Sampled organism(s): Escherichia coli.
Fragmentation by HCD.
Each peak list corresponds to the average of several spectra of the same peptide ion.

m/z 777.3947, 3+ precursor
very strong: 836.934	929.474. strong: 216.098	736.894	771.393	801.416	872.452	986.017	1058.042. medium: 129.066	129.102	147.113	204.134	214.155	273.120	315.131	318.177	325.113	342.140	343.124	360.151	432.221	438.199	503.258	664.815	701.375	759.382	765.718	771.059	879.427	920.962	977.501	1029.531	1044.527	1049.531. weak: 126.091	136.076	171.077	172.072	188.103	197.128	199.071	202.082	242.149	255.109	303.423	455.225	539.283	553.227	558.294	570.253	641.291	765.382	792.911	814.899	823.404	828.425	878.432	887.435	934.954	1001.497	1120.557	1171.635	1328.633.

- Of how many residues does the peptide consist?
  23 residues.

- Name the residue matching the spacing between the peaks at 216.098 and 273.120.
  A difference of 57.022 is observed; it matches glycine (G), residue mass 57.021.

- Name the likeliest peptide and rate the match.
  TNGSLNAAEATETLRNALANNGK (very strong, 99%)

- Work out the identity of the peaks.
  [(147.113, "y(1)"), (204.134, "y(2)"), (318.177, "y(3)"), (432.221, "y(4)"), (503.258, "y(5)"), (801.416, "y(8)"), (701.375, "y(13)²⁺"), (736.894, "y(14)²⁺"), (836.934, "y(16)²⁺"), (872.452, "y(17)²⁺"), (929.474, "y(18)²⁺"), (986.017, "y(19)²⁺"), (1029.531, "y(20)²⁺"), (1058.042, "y(21)²⁺"), (216.098, "b(2)"), (273.120, "b(3)"), (360.151, "b(4)"), (765.382, "b(15)²⁺"), (129.102, "y(1)-H2O"), (828.425, "y(16)-NH3²⁺"), (920.962, "y(18)-NH3²⁺"), (977.501, "y(19)-NH3²⁺"), (1049.531, "y(21)-NH3²⁺"), (199.071, "b(2)-NH3"), (255.109, "b(3)-H2O"), (342.140, "b(4)-H2O"), (343.124, "b(4)-NH3"), (455.225, "b(5)-H2O"), (570.253, "b(6)-NH3"), (641.291, "b(7)-NH3"), (188.103, "a(2)"), (771.393, "prec-H2O³⁺"), (172.072, "internal-NG")]

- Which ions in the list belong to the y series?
  y1, y2, y3, y4, y5, y8, y13, y14, y16, y17, y18, y19, y20 and y21.

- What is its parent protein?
  Penicillin-binding protein activator LpoB (lpoB, P0AB38), residues 112 to 134.

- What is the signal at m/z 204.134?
  m/z 204.134 is y(2): the last 2 residues (GK), charge 1+.